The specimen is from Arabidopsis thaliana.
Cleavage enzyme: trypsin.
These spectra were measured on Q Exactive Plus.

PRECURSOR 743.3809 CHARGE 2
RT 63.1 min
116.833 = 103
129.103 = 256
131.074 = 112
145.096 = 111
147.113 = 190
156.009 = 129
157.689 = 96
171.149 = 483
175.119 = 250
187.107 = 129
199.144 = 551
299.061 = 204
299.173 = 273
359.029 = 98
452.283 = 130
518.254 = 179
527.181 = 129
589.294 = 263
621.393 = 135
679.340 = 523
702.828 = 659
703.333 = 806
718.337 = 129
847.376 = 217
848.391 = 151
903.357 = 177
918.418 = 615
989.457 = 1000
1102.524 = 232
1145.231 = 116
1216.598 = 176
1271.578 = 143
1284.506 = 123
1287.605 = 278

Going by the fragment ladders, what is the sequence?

Converting the precursor at m/z 743.3809 (2+) to neutral mass gives 1484.747 Da.

y ladder as read from the C-terminus, with water plus a proton (19.018) as the base:
y1 147.113: +128.095 = K
y? 518.254: +371.141 = unidentified residues
y? 589.294: +71.040 = A
y? 718.337: +129.043 = E
y? 847.376: +129.039 = E
y? 918.418: +71.042 = A
y? 989.457: +71.039 = A
y? 1102.524: +113.067 = L/I
y? 1287.605: +185.081 = maybe A + N, or G + Q; order not shown
The gap from the last y ion to the whole peptide (MH+) is 198.15, which corresponds to maybe V + V

Result: [gap 198.15][gap 185.081]LAAEEA[gap 371.141]K, incomplete where a mass is shown. Each L may be isoleucine.

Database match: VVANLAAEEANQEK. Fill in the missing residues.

Gap 198.15 -> VV (198.137)
Gap 185.081 -> AN (185.080)
Gap 371.141 -> NQE (371.144)
Peptide mass: 1484.747 Da (calculated).

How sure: 99%
Peak assignments: 129.103 (y1-H2O), 147.113 (y1), 171.149 (a2), 199.144 (b2), 299.173 (internal ANL), 518.254 (y4), 589.294 (y5), 718.337 (y6), 847.376 (y7), 918.418 (y8), 989.457 (y9), 1102.524 (y10), 1216.598 (y11), 1287.605 (y12)